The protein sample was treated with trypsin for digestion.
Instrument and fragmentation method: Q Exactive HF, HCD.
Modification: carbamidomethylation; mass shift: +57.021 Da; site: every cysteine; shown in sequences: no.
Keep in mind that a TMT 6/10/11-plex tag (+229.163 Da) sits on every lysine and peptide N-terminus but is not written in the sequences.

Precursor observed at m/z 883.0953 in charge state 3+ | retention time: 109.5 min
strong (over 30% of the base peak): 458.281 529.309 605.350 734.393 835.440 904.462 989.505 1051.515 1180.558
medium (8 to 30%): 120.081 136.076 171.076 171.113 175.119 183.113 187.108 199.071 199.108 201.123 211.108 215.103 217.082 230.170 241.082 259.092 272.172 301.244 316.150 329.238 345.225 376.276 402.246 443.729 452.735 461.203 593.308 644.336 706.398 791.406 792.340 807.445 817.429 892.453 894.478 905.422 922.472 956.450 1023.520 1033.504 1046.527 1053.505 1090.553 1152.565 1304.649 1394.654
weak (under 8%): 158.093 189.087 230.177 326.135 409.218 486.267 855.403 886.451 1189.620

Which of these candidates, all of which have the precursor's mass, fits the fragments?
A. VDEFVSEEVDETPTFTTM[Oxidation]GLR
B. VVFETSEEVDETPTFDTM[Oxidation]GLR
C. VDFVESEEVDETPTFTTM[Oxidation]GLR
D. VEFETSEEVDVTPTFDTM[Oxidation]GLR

Candidate D, VEFETSEEVDVTPTFDTM[Oxidation]GLR. Compare the matched b and y ions: 4 for A, 7 for B, 4 for C and 15 for D.

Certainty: 0.99
What each peak is: 989.51 is y9-CH4SO, 734.39 is b4, 529.31 is y5-CH4SO, 835.44 is b5, 1180.56 is b8, 458.28 is b2, 1051.52 is b7, 605.35 is b3, 904.46 is b6-H2O, 230.17 is whole tag, 922.47 is b6, 175.12 is y1, 1090.55 is y10-CH4SO, 791.41 is y7-CH4SO, 120.08 is immonium F, 1394.65 is b10, 1053.51 is y9, 817.43 is b5-H2O, 217.08 is internal-SE, 892.45 is y8-CH4SO, 329.24 is b1, 199.07 is internal-SE-H2O, 171.11 is internal-GL, 259.09 is internal-EE, 187.11 is internal-VD-CO, 706.40 is a4, 644.34 is y6-CH4SO, 1033.50 is b7-H2O, 241.08 is internal-EE-H2O, 201.12 is internal-VT, 461.20 is internal-PTFD, 199.11 is internal-TP, 183.11 is internal-VT-H2O, 593.31 is y5, 1023.52 is a7, 316.15 is internal-DVT, 1304.65 is y12-CH4SO, 171.08 is internal-TS-H2O, 215.10 is internal-VD, 345.23 is y3, 807.45 is a5, 956.45 is y8, 301.24 is a1, 894.48 is a6, 1152.57 is a8, 855.40 is y7, 1189.62 is y11-CH4SO, 158.09 is y1-NH3, 189.09 is internal-TS